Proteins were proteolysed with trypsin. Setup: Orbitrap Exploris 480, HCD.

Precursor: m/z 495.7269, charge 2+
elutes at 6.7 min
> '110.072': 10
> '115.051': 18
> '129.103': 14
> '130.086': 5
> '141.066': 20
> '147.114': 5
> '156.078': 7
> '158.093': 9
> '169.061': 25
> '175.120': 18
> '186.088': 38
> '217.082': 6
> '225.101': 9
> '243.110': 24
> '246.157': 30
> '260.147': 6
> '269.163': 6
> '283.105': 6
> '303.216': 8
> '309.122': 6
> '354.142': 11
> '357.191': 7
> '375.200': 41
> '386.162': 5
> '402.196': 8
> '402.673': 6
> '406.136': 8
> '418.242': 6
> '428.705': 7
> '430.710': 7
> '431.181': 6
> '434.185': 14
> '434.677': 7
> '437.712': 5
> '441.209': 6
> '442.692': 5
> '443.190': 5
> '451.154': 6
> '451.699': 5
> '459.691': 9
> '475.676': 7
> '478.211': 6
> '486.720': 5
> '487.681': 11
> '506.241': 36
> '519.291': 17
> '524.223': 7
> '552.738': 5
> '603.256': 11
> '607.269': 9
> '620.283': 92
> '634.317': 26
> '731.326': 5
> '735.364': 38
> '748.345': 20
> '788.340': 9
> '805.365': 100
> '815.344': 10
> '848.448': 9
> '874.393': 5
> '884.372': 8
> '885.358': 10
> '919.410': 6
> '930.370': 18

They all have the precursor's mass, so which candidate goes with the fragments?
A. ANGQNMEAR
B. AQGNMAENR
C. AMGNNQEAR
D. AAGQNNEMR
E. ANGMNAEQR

A
Matched b and y ion counts: 10 for A, 3 for B, 4 for C, 2 for D and 6 for E.

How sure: 0.99
Peak labels:
158.093 → a2
169.061 → b2-NH3
175.120 → y1
186.088 → b2
225.101 → b3-H2O
243.110 → b3
246.157 → y2
354.142 → b4-NH3
357.191 → y3-H2O
375.200 → y3
451.699 → y8-NH3 2+
486.720 → precursor-H2O 2+
506.241 → y4
603.256 → y5-NH3
620.283 → y5
748.345 → y6
788.340 → y7-NH3
805.365 → y7
919.410 → y8